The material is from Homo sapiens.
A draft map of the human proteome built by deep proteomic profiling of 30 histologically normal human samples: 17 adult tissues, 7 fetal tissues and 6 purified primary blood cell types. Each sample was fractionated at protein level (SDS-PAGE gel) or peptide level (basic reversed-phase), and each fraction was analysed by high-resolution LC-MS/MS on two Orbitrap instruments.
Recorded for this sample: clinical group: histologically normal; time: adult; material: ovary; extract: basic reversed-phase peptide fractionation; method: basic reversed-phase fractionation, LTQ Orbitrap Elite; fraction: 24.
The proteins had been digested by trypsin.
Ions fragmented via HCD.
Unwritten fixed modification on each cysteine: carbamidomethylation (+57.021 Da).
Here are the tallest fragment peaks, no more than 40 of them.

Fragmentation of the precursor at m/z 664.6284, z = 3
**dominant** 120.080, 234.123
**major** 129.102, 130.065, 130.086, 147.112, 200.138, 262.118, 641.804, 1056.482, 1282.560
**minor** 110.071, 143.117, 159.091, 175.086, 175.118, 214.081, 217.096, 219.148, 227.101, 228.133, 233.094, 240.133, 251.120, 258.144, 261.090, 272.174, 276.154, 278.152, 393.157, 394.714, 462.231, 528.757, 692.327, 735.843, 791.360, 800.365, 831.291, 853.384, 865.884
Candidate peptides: {"NFMESTPEPRPN[Deamidated]EWEK": "high, 99%"}
Formula: C87H126N22O30S; Share of listed intensity explained: 66%; Backbone bonds with an ion: 9 of 15; From protein: Band 4.1-like protein 2 (EPB41L2, O43491); Protein positions: 654-669; Neutral mass: 1990.863 Da; Order not shown by the fragments: N1-F2, P7-E8, P9-E13
Labelled peaks: imm(F) = 120.080, y1-H2O = 129.102, y1-NH3 = 130.086, y1 = 147.112, imm(W) = 159.091, int. PE = 227.101, int. ME-CO = 233.094, a2 = 234.123, y2-H2O = 258.144, int. ME = 261.090, b2 = 262.118, y2 = 276.154, b3 = 393.157, y3 = 462.231, y8 2+ = 528.757, y10 2+ = 641.804, y11 2+ = 692.327, y12 2+ = 735.843, y13-H2O 2+ = 791.360, y13 2+ = 800.365, y14 2+ = 865.884